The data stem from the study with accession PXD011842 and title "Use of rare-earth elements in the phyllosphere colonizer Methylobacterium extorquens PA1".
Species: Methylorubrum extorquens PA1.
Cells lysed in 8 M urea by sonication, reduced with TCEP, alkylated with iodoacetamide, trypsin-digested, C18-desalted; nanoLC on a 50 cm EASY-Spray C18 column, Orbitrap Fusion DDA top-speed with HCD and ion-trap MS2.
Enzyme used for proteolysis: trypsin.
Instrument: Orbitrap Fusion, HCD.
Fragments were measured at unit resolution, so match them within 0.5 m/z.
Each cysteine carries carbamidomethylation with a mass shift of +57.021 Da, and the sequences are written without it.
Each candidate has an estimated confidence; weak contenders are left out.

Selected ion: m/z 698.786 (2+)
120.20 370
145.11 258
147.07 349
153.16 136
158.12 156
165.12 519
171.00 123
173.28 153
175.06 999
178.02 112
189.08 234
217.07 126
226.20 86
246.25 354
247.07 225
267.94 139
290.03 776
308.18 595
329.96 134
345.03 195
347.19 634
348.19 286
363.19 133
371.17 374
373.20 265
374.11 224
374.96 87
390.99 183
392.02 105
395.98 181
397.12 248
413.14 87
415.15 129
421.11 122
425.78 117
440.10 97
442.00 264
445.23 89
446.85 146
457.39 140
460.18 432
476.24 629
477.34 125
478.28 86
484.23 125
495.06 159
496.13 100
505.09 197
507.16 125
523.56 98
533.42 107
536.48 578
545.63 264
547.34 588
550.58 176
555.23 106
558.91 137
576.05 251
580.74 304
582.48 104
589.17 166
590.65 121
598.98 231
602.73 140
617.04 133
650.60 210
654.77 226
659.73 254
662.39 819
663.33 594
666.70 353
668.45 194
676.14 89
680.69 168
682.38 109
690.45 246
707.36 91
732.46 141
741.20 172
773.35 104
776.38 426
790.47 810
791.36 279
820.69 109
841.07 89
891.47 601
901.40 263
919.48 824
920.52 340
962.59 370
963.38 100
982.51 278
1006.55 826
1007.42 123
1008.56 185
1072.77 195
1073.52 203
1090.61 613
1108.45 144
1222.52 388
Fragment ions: 246.25 [y2], 347.19 [y3], 476.24 [y4], 547.34 [y5], 662.39 [y6], 790.47 [y7], 395.98 [y7++], 919.48 [y8], 1006.55 [y9], 1222.52 [y11], 175.06 [b1], 290.03 [b2], 158.12 [y1-NH3], 773.35 [y7-NH3], 901.40 [y8-H2O], 373.20 [b3-H2O], 589.17 [b5-H2O], 147.07 [a1], 363.19 [a3], 460.18 [b4-H2O or y8++], 477.34 [y4 M+1], 791.36 [y7 M+1], 920.52 [y8 M+1], 1007.42 [y9 M+1]
Candidate: (+43.01)-MDTSEQDAETAR
ID confidence: highly likely
PTMs: carbamylation on the N-terminus
Formula: C52H85N17O26S
Calculated monoisotopic mass: 1395.5572 Da
Cleavages seen: 10 of 11
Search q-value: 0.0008
Observed mass: 1395.557 Da
Residues whose order the peaks leave open: A11-R12